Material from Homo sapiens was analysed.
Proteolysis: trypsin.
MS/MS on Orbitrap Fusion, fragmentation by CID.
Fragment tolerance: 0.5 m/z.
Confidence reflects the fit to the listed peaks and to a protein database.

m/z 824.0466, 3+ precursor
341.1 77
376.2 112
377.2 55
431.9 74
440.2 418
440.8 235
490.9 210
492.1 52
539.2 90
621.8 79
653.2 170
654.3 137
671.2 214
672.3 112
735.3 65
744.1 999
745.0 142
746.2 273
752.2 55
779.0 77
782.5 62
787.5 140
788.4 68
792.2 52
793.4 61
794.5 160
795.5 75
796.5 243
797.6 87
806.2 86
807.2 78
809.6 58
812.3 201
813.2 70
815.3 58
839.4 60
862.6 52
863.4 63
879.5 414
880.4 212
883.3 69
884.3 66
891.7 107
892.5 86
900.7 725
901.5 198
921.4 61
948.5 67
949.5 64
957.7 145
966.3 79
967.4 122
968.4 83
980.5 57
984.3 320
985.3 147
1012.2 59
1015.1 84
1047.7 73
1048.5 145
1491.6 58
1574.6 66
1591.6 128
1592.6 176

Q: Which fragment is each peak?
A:
376.2  y1
539.2  y2
653.2  y3
782.5  y4
879.5  y5
440.2  y5++
980.5  y6
490.9  y6++
621.8  y8++
744.1  y10++
794.5  y11++
900.7  y13++
957.7  y14++
671.2  b6
883.3  b8
984.3  b9
746.2  b13++
1591.6  b14
796.5  b14++
948.5  y14-H2O++
1574.6  b14-NH3
787.5  b14-H2O++
880.4  y5 13C
985.3  b9 13C

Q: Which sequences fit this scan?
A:
1) DTPENNPDTPFDFTPENYK(tmt): confident, 99%